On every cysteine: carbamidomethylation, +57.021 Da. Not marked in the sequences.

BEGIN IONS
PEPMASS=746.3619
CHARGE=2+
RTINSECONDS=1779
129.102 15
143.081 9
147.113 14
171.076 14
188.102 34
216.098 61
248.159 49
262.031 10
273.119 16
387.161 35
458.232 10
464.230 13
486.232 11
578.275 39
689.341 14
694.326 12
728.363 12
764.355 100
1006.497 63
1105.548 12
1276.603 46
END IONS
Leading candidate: NTGNVK[+114.0429]WNTDTK
Confidence: 99%
Molecular formula: C62H98N20O23
Bonds covered: 10 of 11
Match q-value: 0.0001
Protein match: Next to BRCA1 gene 1 protein (Nbr1, P97432)
Measured neutral mass: 1490.709 Da
Order taken from the database: T9-D10
Fragment annotation:
mz,ion
147.113,y1
248.159,y2
464.230,y4
578.275,y5
764.355,y6
1006.497,y7
1105.548,y8
1276.603,y10
689.341,y11++
216.098,b2
273.119,b3
387.161,b4
486.232,b5
728.363,b6
129.102,y1-H2O
188.102,a2
458.232,a5

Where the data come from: Biological source: Mus musculus. Experimental condition: material: macrophages; treatment: interleukin-4; extract: K-ε-GG ubiquitin remnant peptide enrichment. Proteins were proteolysed with trypsin. Instrument and fragmentation method: Q Exactive, HCD.